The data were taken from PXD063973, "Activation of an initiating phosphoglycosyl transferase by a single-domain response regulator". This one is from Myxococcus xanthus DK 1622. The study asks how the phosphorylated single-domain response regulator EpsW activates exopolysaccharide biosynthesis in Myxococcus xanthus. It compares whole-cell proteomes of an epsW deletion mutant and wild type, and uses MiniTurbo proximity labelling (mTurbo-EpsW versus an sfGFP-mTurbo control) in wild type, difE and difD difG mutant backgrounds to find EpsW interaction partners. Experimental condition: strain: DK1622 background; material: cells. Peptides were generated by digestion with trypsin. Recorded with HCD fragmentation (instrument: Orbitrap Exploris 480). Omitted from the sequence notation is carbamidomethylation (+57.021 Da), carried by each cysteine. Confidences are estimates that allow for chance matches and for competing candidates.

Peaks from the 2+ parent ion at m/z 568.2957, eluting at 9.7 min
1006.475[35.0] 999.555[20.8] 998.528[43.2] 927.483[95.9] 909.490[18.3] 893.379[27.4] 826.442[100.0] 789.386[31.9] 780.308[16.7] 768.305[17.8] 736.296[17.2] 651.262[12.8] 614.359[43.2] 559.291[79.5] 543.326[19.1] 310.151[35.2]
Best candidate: HATPDAPAVTR, confident
Modifications: none
Chemical formula: C48H78N16O16
Calculated monoisotopic mass: 1134.5782 Da
Explained intensity: 68%
Bond coverage: 5 of 10
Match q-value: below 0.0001
Source protein: Acyltransferase (MXAN_4028, Q1D566)
Location: 192-202
Neutral mass: 1134.577 Da
Order not fixed by the main ion series: P4-D5, P7-R11
Fragment matches: 543.33: y5; 614.36: y6; 826.44: y8; 927.48: y9; 998.53: y10; 310.15: b3; 559.29: precursor-H2O(2+)